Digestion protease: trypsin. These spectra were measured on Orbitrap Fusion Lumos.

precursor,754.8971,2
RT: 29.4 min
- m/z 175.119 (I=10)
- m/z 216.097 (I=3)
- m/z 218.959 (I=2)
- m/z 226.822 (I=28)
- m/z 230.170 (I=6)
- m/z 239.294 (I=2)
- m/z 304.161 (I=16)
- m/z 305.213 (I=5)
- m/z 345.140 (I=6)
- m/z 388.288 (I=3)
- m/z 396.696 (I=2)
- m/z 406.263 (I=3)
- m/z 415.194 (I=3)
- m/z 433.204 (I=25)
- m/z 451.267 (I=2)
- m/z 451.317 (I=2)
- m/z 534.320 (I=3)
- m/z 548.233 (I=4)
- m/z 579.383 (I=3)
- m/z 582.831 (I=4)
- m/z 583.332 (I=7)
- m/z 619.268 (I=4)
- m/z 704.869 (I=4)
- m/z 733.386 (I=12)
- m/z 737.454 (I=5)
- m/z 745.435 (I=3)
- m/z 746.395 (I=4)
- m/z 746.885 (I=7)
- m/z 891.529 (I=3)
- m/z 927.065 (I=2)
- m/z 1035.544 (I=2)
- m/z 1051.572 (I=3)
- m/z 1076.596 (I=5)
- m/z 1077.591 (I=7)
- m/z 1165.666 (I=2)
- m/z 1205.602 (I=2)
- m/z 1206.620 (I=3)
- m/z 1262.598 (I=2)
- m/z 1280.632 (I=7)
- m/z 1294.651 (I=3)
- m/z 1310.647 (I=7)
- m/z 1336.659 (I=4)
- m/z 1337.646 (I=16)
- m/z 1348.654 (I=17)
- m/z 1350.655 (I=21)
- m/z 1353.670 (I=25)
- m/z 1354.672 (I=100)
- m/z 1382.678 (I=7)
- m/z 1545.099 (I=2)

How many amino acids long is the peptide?
Residue count: 10.

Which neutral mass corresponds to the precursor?
1507.780 Da, calculated as (m/z − 1.00728) × 2.

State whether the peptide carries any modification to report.
Yes. Modification entry: a TMTpro tag on K5.

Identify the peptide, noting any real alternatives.
  TNELK[TMTpro]ADEER	99%

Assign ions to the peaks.
y3 (433.204); y2 (304.161); y1 (175.119); b3 (345.140); tag ion (305.213); b7 (1076.596); y7^2 (582.831); y5 (619.268); y4 (548.233); y3-H2O (415.194); y6 (1051.572); b2 (216.097)

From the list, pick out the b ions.
b2, b3 and b7.

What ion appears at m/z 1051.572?
The ion at m/z 1051.572 is y6, corresponding to the last 6 residues (KADEER), charge 1+.

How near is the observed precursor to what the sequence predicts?
theoretical_mz=754.8974; error=-0.4 ppm.